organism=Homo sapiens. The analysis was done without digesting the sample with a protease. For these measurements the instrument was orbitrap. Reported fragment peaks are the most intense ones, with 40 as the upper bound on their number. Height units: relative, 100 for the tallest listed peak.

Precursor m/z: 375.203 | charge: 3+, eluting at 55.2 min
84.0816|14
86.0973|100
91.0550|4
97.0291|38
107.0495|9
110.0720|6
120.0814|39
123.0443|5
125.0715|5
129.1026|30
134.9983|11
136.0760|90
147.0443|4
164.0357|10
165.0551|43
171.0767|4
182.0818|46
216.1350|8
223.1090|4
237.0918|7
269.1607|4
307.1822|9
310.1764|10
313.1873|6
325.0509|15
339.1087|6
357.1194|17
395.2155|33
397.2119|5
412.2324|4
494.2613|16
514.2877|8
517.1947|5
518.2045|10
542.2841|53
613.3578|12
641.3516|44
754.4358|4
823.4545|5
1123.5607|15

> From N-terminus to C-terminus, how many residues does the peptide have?
The peptide is 9 residues long.

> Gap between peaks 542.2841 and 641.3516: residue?
Peak-to-peak difference 99.0675; matches valine (V), residue mass 99.0684.

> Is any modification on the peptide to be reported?
None.

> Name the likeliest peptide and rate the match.
* RTHFVISTY | high

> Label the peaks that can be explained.
86.0973 -> immonium L/I; 110.0720 -> immonium H; 120.0814 -> immonium F; 136.0760 -> immonium Y; 182.0818 -> y1+; 395.2155 -> b3+; 412.2324 -> b7-H2O++; 514.2877 -> a4+; 542.2841 -> b4+; 613.3578 -> a5+; 641.3516 -> b5+; 754.4358 -> b6+; 823.4545 -> b7-H2O+

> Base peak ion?
Peak at m/z 86.0973, assigned immonium L/I: the immonium ion of leucine or isoleucine.

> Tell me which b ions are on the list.
b3, b4, b5 and b6.